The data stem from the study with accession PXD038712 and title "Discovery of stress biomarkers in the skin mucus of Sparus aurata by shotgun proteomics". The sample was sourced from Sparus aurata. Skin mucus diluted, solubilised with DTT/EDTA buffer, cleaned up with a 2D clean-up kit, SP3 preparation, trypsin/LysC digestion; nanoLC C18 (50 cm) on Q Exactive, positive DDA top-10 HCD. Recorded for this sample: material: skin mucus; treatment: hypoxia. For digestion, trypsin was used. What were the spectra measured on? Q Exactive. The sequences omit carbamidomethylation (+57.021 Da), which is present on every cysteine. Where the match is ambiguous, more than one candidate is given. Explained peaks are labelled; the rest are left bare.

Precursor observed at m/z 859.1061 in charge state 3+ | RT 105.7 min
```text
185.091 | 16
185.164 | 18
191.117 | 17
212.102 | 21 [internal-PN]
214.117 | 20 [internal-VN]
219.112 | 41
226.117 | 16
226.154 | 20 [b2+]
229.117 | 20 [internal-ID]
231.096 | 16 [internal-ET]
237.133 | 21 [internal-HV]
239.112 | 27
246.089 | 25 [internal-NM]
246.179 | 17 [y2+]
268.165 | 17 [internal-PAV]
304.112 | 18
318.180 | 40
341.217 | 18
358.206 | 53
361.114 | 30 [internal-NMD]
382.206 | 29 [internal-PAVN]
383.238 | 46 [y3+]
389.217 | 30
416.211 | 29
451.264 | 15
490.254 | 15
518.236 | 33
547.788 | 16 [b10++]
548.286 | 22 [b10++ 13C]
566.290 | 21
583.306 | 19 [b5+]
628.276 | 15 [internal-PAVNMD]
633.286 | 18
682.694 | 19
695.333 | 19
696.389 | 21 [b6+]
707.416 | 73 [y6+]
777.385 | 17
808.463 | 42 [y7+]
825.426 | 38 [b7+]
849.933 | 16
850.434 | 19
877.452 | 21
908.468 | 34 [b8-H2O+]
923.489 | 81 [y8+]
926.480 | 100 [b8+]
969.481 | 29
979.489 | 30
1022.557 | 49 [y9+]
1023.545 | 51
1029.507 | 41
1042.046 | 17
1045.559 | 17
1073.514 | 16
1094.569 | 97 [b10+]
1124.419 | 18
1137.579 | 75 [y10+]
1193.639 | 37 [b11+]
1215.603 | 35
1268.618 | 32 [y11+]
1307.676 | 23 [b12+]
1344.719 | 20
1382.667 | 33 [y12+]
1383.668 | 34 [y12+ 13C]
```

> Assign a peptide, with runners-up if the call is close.
KPEIDIETPAVNMDVDTPNIHVK
P(correct): 99%